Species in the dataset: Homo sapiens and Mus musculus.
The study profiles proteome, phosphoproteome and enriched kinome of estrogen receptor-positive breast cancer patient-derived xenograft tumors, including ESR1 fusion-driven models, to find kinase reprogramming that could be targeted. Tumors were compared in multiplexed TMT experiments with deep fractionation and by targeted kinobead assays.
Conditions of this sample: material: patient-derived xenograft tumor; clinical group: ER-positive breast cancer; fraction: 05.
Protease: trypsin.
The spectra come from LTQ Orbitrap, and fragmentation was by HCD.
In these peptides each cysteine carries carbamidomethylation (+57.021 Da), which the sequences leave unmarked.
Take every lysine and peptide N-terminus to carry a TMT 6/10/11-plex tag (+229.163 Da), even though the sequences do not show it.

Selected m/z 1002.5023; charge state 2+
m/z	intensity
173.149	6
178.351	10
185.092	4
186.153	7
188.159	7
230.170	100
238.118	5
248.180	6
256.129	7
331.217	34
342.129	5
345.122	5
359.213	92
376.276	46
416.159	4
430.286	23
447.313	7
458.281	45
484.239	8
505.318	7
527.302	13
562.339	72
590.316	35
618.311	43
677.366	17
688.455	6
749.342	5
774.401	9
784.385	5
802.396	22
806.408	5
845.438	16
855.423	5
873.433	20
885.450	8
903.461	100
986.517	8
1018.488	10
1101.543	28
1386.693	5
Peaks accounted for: 376.276 = y1 +K | 505.318 = y2 +E | 562.339 = y3 +G | 677.366 = y4 +D | 806.408 = y5 +E | 903.461 = y6 +P | 1018.488 = y7 +D | 1386.693 = y11 | 359.213 = b1 +E | 458.281 = b2 +V | 618.311 = b3 +C | 802.396 = b5 +PS | 873.433 = b6 +A | 986.517 = b7 +I | 1101.543 = b8 +D | 885.450 = y6-18 | 784.385 = b5-18 | 855.423 = b6-18 | 331.217 = a1 | 430.286 = a2 | 590.316 = a3 | 774.401 = a5 | 845.438 = a6 | 185.092 = int. PS | 238.118 = int. PSA-18 | 256.129 = int. PSA | 342.129 = int. DPE | 345.122 = int. CPS | 416.159 = int. CPSA | 484.239 = int. PSAID | 230.170 = cleaved tag
Candidate: EVCPSAIDPEDGEK, probability 99%
Theoretical neutral mass: 2002.9923 Da
Intensity explained: 92%
Bond coverage: 12 of 13
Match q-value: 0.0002
Species: Homo sapiens
Observed mass: 2002.990 Da
Stretches of unproven order: P4-S5